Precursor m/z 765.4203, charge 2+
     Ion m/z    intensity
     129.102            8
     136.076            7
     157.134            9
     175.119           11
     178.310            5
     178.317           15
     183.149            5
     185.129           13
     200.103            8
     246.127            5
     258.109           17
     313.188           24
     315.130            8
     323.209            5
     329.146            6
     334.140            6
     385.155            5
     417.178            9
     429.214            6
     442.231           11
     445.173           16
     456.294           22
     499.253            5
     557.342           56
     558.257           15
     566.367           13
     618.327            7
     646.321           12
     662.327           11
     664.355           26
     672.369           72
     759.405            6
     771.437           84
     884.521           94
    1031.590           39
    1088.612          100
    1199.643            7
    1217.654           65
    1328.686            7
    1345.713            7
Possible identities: {"LAQEGFLVDTPLAR": "secure, 99%"}
Mods: none; Chemical formula: C69H112N18O21; Calculated monoisotopic mass: 1528.8249 Da; Share of listed intensity explained: 85%; Taxon: Homo sapiens; Precursor neutral mass: 1528.826 Da; Peptide ends: one end was not made by the enzyme; Residues whose order the peaks leave open: L1-A2, P11-A13
Peak annotations: 175.119: y1, 456.294: y4, 557.342: y5, 672.369: y6, 771.437: y7, 884.521: y8, 1031.590: y9, 1088.612: y10, 1217.654: y11, 1345.713: y12, 185.129: b2, 313.188: b3, 442.231: b4, 499.253: b5, 646.321: b6, 759.405: b7, 1199.643: y11-H2O, 1328.686: y12-NH3, 664.355: y12-H2O++, 157.134: a2, 618.327: a6, 200.103: AQ internal, 258.109: QE internal, 315.130: QEG internal, 329.146: AQE internal, 334.140: EGF internal

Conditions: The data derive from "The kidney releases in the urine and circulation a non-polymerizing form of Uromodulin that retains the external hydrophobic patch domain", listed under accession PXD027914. The biological source of the sample is Homo sapiens. Sample details: method: Orbitrap Fusion Lumos, trypsin digest, EThcD. The proteins were cleaved with trypsin. Acquired with HCD fragmentation.